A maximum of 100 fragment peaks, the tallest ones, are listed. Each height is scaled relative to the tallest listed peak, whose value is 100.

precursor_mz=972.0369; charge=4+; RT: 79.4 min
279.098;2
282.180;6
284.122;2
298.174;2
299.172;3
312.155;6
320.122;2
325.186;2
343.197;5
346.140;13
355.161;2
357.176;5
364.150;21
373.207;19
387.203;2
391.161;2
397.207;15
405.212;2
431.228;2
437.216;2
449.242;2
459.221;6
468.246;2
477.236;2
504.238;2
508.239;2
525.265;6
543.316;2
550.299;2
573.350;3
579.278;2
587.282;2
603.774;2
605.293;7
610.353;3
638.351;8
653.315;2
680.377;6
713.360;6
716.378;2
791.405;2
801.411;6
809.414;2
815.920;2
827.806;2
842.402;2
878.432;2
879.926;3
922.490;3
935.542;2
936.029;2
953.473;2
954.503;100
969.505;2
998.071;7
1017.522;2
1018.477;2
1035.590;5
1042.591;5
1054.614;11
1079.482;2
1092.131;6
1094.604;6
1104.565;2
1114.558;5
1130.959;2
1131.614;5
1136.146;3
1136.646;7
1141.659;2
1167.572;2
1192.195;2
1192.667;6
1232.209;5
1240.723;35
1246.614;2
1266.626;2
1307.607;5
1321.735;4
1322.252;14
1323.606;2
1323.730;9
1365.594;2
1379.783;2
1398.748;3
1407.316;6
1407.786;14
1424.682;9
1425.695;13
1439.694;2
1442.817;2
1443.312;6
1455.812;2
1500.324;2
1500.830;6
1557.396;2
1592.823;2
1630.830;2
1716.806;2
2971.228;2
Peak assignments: [(373.21, "y3 +PEK"), (543.32, "y5 +GI"), (680.38, "y6 +H"), (809.41, "y7 +E"), (405.21, "y7 2+"), (922.49, "y8 +L"), (1035.59, "y9 +L"), (935.54, "y16 2+"), (1042.59, "y18 2+ +VD"), (1092.13, "y19 2+ +V"), (1141.66, "y20 2+ +V"), (1192.20, "y21 2+ +T"), (1240.72, "y22 2+ +P"), (1322.25, "y23 2+ +Y"), (1407.32, "y25 2+ +GL"), (1442.82, "y26 2+ +A"), (1500.32, "y27 2+ +D"), (364.15, "b3 +FDT"), (477.24, "b4 +L"), (605.29, "b5 +Q"), (791.41, "y7-H2O"), (1500.83, "y13-NH3"), (1232.21, "y22-NH3 2+"), (346.14, "b3-H2O"), (459.22, "b4-H2O"), (587.28, "b5-H2O"), (449.24, "a4"), (282.18, "PAL internal"), (298.17, "PTV internal"), (325.19, "TLQ-H2O internal"), (343.20, "TLQ internal"), (357.18, "LDAG internal"), (397.21, "PALD internal"), (431.23, "GLYP internal"), (437.22, "LEHG internal"), (468.25, "PALDA internal"), (525.27, "PALDAG internal"), (1443.31, "y26 2+ isotope")]
Putative IDs: {"FDTLQPALDAGLYPTVVVDRPVIQQILLEHGIPEK": "99%"}
Calculated mass: 3884.1088 Da; Precursor error: +2.5 ppm; Share of listed intensity explained: 43%; Cleavages seen: 19 of 34; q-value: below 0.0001; Observed mass: 3884.118 Da

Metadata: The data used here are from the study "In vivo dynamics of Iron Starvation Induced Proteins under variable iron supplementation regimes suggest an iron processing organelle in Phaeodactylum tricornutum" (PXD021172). Derived from Phaeodactylum tricornutum. Conditions of this sample: material: cells. Enzymatic digestion was performed using trypsin. Instrument: Q Exactive Plus.